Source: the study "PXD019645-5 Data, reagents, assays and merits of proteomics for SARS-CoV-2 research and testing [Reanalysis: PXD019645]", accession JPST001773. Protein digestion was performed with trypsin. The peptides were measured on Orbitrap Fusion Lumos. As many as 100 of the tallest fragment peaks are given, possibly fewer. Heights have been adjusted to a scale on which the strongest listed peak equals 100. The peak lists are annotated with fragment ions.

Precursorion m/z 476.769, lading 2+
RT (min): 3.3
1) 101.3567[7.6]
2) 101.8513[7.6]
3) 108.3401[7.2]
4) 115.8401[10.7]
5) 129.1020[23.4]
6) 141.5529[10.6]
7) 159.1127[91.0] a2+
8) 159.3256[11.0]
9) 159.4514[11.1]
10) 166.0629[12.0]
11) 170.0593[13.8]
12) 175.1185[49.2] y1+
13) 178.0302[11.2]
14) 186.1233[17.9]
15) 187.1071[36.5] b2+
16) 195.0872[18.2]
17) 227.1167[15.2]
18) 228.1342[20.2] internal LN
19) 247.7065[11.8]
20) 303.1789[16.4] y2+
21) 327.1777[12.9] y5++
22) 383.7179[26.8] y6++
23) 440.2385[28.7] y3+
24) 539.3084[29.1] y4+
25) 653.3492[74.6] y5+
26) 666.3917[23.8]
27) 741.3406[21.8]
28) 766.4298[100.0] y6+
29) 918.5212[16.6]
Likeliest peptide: SVLNVHQR (confidence 0.99)
Modifications: none
Neutral mass: 951.523 Da
Residues whose order the peaks leave open: S1-V2